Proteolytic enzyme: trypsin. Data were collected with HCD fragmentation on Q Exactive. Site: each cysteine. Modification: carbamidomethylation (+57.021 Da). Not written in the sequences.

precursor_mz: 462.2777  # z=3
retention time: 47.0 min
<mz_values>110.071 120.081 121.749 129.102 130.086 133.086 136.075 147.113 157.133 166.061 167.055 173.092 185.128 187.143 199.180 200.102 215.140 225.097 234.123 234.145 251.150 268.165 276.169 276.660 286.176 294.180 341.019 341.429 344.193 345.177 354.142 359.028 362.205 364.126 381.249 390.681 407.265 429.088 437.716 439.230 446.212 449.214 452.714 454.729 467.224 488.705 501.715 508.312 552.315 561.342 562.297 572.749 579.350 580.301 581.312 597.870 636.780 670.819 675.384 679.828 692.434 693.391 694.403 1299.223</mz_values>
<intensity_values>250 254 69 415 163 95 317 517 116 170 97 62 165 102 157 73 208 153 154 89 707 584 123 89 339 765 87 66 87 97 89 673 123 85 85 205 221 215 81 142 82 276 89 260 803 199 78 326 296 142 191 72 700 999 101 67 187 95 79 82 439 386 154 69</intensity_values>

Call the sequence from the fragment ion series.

The precursor sits at m/z 462.2777 with charge 3+, so the neutral mass is 1383.811 Da.

y series read C-terminus first; origin at water plus a proton (19.018):
y1 147.113: +128.095 = K
y2 294.180: +147.067 = F
y3 407.265: +113.085 = L/I
y4 508.312: +101.047 = T
y5 579.350: +71.038 = A
y6 692.434: +113.084 = L/I
Delta mass, final y ion to intact peptide (MH+): 692.38 = unidentified residues

b ions, from the N-terminus, starting at a proton (1.007):
b2 251.150: +250.143 = a gap, perhaps H + L/I
b4 467.224: +216.074 = a gap, perhaps D + T, or E + S
b6 693.391: +226.167 = possibly L/I + L/I

These steps get as far as <250.143><216.074><226.167>LATLFK, leaving the gaps open. L = Leu or Ile.

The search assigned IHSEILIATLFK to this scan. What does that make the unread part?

IH accounts for the 250.143 gap (calc. 250.143).
SE accounts for the 216.074 gap (calc. 216.075).
IL accounts for the 226.167 gap (calc. 226.168).
Calculated mass 1383.813 Da; observed 1383.811 Da.

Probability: 99%
Assigned peaks: imm(H) = 110.071, imm(F) = 120.081, y(1)-H2O = 129.102, y(1)-NH3 = 130.086, y(1) = 147.113, IA-CO internal = 157.133, AT internal = 173.092, IA internal = 185.128, TL-CO internal = 187.143, TL internal = 215.140, HS internal = 225.097, b(2) = 251.150, IAT-H2O internal = 268.165, y(2)-H2O = 276.169, IAT internal = 286.176, y(2) = 294.180, TLF-H2O internal = 344.193, HSE internal = 354.142, TLF internal = 362.205, y(3) = 407.265, a(4) = 439.230, b(4)-H2O = 449.214, b(4) = 467.224, y(4) = 508.312, y(5)-H2O = 561.342, b(5)-H2O = 562.297, y(5) = 579.350, b(6)-H2O = 675.384, y(6) = 692.434, b(6) = 693.391